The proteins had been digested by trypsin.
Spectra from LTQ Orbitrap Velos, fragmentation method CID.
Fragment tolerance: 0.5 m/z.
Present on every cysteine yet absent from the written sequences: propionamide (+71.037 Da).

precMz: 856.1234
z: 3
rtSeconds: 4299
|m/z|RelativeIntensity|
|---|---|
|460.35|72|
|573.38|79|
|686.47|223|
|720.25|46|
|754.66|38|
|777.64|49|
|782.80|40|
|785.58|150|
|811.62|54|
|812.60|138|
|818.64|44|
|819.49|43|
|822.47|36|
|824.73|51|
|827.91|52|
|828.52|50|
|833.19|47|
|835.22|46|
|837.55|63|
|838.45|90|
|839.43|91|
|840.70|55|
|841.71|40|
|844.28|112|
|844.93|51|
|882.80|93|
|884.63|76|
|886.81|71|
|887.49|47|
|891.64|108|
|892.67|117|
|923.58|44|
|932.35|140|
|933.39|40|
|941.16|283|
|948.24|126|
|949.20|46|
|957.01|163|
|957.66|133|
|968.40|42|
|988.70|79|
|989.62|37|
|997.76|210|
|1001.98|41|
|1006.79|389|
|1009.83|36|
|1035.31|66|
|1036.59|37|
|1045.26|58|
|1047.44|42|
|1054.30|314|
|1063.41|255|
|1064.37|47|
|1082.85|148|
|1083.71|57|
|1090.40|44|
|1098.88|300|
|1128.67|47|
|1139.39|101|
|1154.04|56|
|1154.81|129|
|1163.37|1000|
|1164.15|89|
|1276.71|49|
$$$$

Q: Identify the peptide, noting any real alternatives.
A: IQEALVEEFHLENQTVLLGIDR (99%)

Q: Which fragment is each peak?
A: 1163.37: y20 2+; 1006.79: y17 2+; 1054.30: b18 2+; 1098.88: y19 2+; 941.16: b16 2+; 1063.41: y18 2+; 686.47: y6; 997.76: b17 2+ or y17-H2O 2+; 957.01: y16 2+; 785.58: y7; 1082.85: b19 2+; 932.35: b16-H2O 2+ or b16-NH3 2+; 948.24: y16-H2O 2+; 892.67: y15 2+; 891.64: b15 2+; 1139.39: b20 2+; 573.38: y5; 460.35: y4; 1128.67: y10; 754.66: y13 2+

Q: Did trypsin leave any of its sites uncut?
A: Count: 0.

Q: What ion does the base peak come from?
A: The m/z 1163.37 peak is y20 2+, meaning the last 20 residues (EALVEEFHLENQTVLLGIDR), charge 2+.